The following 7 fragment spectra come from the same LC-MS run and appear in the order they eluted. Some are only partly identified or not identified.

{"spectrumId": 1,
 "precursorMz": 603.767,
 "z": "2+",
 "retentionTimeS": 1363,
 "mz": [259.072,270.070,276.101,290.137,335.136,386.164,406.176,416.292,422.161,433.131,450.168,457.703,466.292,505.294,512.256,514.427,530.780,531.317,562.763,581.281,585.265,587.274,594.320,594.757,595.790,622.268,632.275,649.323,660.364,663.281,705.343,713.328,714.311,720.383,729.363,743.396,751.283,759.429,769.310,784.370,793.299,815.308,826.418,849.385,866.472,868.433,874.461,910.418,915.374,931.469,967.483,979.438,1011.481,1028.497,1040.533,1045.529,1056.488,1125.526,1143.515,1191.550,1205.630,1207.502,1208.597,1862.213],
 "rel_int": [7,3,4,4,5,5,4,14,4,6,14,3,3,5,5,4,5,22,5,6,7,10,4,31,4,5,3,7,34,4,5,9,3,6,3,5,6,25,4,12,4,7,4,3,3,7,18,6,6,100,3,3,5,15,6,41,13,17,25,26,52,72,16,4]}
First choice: QM(+15.99)FAQM(+15.99)YQK
Confidence: strong
Calculated monoisotopic mass: 1205.5209 Da
Matched intensity: 11%
Cleavages seen: 5 of 8
Source protein: Annexin A7 (ANXA7, P20073)
Position in protein: 456-464
Fragment annotation: 594.76 (p-H2O 2+), 784.37 (y6), 713.33 (y5), 259.07 (b2-NH3), 585.27 (y4), 751.28 (b6-H2O), 622.27 (b5), 276.10 (b2), 769.31 (b6), 457.70 (y7-NH3 2+)

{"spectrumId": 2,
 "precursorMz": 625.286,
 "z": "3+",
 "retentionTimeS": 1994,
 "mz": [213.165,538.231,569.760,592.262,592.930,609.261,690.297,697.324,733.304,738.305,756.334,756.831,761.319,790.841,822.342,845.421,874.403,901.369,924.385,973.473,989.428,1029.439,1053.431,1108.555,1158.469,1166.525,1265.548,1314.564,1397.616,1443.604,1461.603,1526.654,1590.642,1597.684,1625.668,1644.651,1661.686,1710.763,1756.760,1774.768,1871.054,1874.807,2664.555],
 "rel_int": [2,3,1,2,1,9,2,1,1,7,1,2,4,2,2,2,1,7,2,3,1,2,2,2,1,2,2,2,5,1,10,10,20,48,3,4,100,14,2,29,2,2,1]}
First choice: VLQELDM(+15.99)SDFEEQFK
Confidence: weak
Fragment annotation: 1661.69 (y13), 1774.77 (y14), 1644.65 (y13-NH3), 845.42 (b7), 822.34 (y13-H2O 2+), 592.26 (y14 3+), 1029.44 (y8), 1756.76 (y14-H2O), 1158.47 (y9-H2O)

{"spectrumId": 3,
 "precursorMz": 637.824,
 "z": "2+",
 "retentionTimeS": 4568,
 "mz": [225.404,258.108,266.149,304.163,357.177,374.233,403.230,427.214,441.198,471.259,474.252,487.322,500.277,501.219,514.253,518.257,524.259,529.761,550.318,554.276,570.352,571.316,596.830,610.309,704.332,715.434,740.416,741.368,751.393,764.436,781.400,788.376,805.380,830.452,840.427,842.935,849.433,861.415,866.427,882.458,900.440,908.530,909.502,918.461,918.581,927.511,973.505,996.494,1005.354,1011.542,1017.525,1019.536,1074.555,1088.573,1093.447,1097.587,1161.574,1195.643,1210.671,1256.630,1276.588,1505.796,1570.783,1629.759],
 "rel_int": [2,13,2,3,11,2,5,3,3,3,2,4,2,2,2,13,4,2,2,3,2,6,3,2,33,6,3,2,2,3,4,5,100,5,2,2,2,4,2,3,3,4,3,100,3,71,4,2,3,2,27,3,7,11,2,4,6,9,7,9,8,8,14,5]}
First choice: DAAVLTWDVER
Confidence: very strong
Calculated monoisotopic mass: 1273.6303 Da
Matched intensity: 55%
Cleavages seen: 8 of 10
Source protein: V-set and immunoglobulin domain-containing protein 10-like (VSIG10L, Q86VR7)
Position in protein: 683-693
Fragment annotation: 805.38 (y6), 918.46 (y7), 704.33 (y5), 1017.53 (y8), 258.11 (b3), 518.26 (y4), 357.18 (b4), 1088.57 (y9), 571.32 (b6), 403.23 (y3), 304.16 (y2), 900.44 (y7-H2O)

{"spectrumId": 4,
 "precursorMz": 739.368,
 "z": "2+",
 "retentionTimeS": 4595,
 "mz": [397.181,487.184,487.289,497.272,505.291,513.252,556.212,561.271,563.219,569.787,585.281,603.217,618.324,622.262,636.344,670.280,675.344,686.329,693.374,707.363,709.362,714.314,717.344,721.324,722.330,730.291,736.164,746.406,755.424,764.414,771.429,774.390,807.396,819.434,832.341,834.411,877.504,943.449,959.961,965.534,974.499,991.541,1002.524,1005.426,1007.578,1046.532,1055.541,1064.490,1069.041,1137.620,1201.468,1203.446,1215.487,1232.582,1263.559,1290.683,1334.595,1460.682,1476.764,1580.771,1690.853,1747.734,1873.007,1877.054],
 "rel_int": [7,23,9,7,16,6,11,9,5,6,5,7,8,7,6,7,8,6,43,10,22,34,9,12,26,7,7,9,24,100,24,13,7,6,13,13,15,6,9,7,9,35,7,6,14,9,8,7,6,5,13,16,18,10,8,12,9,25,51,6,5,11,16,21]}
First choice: (-17.03)-QDLM(+15.99)NIAGTTLSSK
Confidence: strong
Calculated monoisotopic mass: 1476.7130 Da
Matched intensity: 34%
Cleavages seen: 6 of 13
Source protein: T-complex protein 1 subunit beta (CCT2, P78371)
Position in protein: 157-170
Fragment annotation: 764.41 (y8), 693.37 (y7), 991.54 (y10), 714.31 (b6), 487.18 (b4), 877.50 (y9), 707.36 (p-CH4SO 2+), 746.41 (y8-H2O), 561.27 (y11-NH3 2+), 974.50 (y10-NH3), 675.34 (y13-NH3 2+), 569.79 (y11 2+), 636.34 (y6)

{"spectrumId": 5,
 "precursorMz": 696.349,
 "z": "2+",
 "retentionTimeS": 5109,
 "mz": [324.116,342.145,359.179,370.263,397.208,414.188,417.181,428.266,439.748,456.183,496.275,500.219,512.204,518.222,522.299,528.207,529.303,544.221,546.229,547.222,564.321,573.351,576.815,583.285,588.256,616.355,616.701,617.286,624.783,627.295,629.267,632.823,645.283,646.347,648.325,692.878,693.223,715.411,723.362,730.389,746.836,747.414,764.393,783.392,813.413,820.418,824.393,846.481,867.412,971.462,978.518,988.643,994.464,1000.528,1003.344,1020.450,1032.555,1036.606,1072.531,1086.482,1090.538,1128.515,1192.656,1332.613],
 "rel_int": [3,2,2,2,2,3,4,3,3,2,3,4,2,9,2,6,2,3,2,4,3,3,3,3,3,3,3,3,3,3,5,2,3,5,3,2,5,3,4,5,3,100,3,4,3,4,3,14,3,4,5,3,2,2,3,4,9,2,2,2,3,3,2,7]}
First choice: EETWVPVFTQR
Confidence: strong
Calculated monoisotopic mass: 1390.6881 Da
Matched intensity: 47%
Cleavages seen: 3 of 10
Source protein: Annexin A9 (ANXA9, O76027)
Position in protein: 215-225
Fragment annotation: 747.41 (y6), 846.48 (y7), 1032.56 (y8), 518.22 (a4), 528.21 (b4-H2O), 730.39 (y6-NH3), 645.28 (b5), 546.23 (b4)

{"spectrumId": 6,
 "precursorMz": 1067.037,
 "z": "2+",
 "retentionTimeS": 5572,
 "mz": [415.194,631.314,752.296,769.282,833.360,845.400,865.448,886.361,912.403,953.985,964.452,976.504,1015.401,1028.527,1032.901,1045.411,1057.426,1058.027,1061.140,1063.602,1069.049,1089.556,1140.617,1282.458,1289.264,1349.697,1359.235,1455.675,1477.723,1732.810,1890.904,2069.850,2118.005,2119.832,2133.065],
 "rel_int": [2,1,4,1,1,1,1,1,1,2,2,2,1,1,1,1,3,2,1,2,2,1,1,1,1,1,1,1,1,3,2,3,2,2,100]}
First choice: LDGAWLEGDLSVADKDVTTK
Confidence: weak
Fragment annotation: 2133.07 (p), 1058.03 (p-H2O 2+), 1477.72 (y14)

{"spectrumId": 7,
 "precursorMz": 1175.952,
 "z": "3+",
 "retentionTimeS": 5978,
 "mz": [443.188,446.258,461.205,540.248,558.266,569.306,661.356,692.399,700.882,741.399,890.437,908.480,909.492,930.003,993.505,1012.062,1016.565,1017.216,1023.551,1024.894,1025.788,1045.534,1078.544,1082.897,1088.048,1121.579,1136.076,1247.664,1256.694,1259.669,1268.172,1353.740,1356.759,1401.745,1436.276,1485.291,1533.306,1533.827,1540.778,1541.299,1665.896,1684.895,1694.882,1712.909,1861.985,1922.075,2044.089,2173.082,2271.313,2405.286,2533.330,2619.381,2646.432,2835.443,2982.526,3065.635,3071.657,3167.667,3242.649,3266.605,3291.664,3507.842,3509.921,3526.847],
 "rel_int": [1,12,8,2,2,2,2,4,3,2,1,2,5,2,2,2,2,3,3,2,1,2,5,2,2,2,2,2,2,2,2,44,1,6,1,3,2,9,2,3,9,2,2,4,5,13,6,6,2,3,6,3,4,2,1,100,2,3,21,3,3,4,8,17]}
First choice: (-17.03)-QTFTPPPQLQQQQVKQPSQPPPQEIFVPTTK
Confidence: strong
Calculated monoisotopic mass: 3524.8304 Da
Matched intensity: 60%
Cleavages seen: 13 of 30
Source protein: Small proline-rich protein 3 (SPRR3, Q9UBC9)
Position in protein: 8-38
Fragment annotation: 3065.64 (y27), 1353.74 (y12), 1922.08 (y17), 446.26 (y4), 1665.90 (y15), 461.21 (b4), 2533.33 (y22), 2173.08 (b19), 1078.54 (b19-NH3 2+), 692.40 (y6), 2646.43 (y23), 2405.29 (y21), 1256.69 (y11), 540.25 (b5-H2O), 741.40 (y13 2+), 993.51 (b9), 1540.78 (b27 2+), 558.27 (b5), 1533.31 (y27 2+), 1121.58 (b10), 1436.28 (y25 2+), 443.19 (b4-H2O)

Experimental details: The biological material was derived from Homo sapiens. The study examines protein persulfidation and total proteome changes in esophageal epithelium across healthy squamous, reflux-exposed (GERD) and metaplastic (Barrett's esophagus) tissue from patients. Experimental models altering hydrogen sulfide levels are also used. Biopsies lysed in HEN buffer with NBF-Cl; persulfidated proteins enriched (dimedone-based switch) or total proteome after methanol/chloroform precipitation; trypsin digestion, HLB desalting; nanoLC C18 gradient, timsTOF Pro 2 PASEF DDA; PEAKS Online. Experimental condition: material: esophageal biopsy. Digestion enzyme: trypsin. The peptides were measured on timsTOF Pro 2.